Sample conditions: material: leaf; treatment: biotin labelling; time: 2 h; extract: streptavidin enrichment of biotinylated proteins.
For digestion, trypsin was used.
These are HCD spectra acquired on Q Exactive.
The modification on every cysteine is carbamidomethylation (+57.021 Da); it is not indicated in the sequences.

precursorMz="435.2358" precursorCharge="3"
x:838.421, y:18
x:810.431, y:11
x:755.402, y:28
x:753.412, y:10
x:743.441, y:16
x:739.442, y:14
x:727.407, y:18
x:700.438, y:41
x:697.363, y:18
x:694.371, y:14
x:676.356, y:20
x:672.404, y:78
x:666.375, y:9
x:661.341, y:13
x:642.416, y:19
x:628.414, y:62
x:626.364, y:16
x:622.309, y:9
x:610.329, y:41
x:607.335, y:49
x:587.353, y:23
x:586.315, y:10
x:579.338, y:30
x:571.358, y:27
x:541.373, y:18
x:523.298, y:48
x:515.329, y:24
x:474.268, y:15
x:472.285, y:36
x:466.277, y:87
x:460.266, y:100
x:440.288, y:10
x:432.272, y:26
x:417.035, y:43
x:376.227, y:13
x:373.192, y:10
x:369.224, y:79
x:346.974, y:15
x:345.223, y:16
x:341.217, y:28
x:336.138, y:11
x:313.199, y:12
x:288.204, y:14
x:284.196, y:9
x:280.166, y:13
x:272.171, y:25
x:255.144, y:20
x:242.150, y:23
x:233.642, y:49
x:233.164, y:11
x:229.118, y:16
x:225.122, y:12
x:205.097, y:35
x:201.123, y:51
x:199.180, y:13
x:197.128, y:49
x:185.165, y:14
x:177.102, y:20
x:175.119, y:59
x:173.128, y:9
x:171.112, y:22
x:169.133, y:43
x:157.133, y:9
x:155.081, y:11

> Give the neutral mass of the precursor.
From (m/z − 1.00728) × 3 we get 1302.686 Da.

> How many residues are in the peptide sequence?
Peptide length = 12 residues.

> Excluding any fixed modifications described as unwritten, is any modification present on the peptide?
No, nothing to report.

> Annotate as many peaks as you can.
175.119 y1; 272.171 y2; 369.224 y3; 466.277 y4; 233.642 y4++; 523.298 y5; 610.329 y6; 697.363 y7; 313.199 b3; 460.266 b4; 607.335 b5; 694.371 b6; 838.421 b8; 255.144 y2-NH3; 676.356 b6-H2O; 432.272 a4; 579.338 a5; 666.375 a6

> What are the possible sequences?
RVGFFSSGPPPR
ID confidence: 0.99